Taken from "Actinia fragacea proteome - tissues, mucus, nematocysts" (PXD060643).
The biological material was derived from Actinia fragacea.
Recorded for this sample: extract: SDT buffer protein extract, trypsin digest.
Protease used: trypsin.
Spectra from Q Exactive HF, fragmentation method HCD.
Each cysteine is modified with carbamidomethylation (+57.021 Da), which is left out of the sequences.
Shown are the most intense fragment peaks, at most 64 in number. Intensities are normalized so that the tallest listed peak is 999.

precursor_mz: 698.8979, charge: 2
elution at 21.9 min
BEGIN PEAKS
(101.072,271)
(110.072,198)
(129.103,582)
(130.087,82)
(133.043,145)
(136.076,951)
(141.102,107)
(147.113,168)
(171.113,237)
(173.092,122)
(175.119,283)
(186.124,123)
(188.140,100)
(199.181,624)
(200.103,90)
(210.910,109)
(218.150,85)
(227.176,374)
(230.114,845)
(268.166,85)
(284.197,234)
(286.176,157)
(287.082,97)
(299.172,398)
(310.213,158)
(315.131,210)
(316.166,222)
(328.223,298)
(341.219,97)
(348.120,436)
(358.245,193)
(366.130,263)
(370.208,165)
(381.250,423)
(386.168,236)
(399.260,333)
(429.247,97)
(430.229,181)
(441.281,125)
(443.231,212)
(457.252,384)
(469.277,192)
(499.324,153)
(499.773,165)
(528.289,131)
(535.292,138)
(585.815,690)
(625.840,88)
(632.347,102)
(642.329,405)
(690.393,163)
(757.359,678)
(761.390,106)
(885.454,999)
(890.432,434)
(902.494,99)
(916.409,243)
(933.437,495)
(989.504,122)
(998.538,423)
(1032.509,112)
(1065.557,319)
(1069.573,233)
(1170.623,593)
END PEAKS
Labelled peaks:
mz,ion
101.072,immonium Q
173.092,internal TA
175.119,y_1
199.181,a_2
227.176,b_2
268.166,internal ITA-H2O
286.176,internal ITA
310.213,b_3-H2O
328.223,b_3
381.250,b_4-H2O
399.260,b_4
443.231,y_8++
457.252,y_4
499.773,y_9++
528.289,y_5
535.292,y_10++
585.815,y_11++
642.329,y_6
757.359,y_7
885.454,y_8
998.538,y_9
1069.573,y_10
1170.623,y_11
Rank 1: LITAIKDNAPGQR
Certainty: 0.99
Competing matches: nothing close
Mods: none; Error: -1.5 ppm; Explained intensity: 47%; Precursor neutral mass: 1395.781 Da; Order not shown by the fragments: P10-Q12